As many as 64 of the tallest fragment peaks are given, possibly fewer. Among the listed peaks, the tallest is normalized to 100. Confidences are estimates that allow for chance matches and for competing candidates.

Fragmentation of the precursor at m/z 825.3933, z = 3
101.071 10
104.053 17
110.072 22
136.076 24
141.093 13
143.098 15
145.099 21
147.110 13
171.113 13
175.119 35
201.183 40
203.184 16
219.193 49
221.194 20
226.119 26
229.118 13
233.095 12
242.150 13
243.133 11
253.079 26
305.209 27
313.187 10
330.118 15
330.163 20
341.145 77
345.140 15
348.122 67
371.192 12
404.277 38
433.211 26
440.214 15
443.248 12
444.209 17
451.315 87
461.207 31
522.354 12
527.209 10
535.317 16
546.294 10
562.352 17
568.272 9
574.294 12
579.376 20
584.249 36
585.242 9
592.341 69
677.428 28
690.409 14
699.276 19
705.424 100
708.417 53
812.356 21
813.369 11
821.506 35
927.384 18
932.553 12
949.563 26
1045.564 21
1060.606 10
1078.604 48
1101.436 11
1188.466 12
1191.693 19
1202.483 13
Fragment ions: 175.119 is y1 +R, 584.249 is y4 +YMD, 699.276 is y5 +D, 812.356 is y6 +I, 927.384 is y7 +D, 1101.436 is y8 +C[Propionamide], 1202.483 is y9 +T, 404.277 is b1 +[iTRAQ8plex]-V, 535.317 is b2 +M, 592.341 is b3 +G, 705.424 is b4 +I, 1045.564 is b7 +PQD, 677.428 is a4, 341.145 is int PQD, 440.214 is int PQDV, 444.209 is int DVQT, 568.272 is int PQDVQ, 101.071 is immonium Q, 104.053 is immonium M, 136.076 is immonium Y
ID: [iTRAQ8plex]-VMGIPQDVQTC[Propionamide]DIDYMDR
ID confidence: probable, 90%
Mods: an iTRAQ 8-plex tag on the N-terminus and propionamide on C11
Formula: C97[13C]7H168N27[15N]O35S3
Calculated mass: 2473.1594 Da
Bond coverage: 12 of 17
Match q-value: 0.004
Precursor neutral mass: 2473.158 Da
Order taken from the database: P5-D7, V8-Q9, Y15-D17

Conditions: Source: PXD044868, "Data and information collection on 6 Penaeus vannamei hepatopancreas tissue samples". The sample was taken from Penaeus vannamei. Proteins were subjected to digestion with trypsin. What were the spectra measured on? Q Exactive HF.